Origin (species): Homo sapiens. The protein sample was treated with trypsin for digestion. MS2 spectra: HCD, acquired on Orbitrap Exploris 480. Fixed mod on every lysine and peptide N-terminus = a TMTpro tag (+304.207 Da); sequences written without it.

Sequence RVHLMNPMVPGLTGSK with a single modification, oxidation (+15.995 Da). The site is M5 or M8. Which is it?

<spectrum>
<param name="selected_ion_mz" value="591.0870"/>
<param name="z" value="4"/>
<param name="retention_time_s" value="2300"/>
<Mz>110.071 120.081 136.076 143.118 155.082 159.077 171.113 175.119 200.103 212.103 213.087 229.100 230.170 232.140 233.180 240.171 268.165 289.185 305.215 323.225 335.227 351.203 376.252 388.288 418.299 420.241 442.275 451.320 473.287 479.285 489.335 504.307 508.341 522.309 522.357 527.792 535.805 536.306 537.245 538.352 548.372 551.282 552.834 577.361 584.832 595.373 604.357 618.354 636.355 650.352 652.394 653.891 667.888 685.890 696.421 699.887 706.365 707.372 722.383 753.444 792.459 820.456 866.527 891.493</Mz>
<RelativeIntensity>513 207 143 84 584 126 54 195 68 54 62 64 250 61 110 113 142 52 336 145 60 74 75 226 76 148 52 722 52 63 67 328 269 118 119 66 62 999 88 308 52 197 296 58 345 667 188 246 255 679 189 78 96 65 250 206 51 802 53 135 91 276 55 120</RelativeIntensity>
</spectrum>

Evidence: b5++ at 479.285, b6++ at 536.306 and b7++ at 584.832. Fits M5. Does not fit M8. So it is M5: RVHLM(ox)NPMVPGLTGSK.

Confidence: near certain
Peaks accounted for:
* 536.306 = b6++
* 451.320 = y1
* 650.352 = b8++
* 595.373 = y3
* 110.071 = H immonium
* 584.832 = b7++
* 305.215 = tag ion
* 538.352 = y2
* 696.421 = y4
* 699.887 = b9++
* 268.165 = internal PGL
* 527.792 = b6-NH3++
* 479.285 = b5++
* 577.361 = y3-H2O
* 866.527 = y6
* 289.185 = y3-H2O++
* 473.287 = y7-H2O++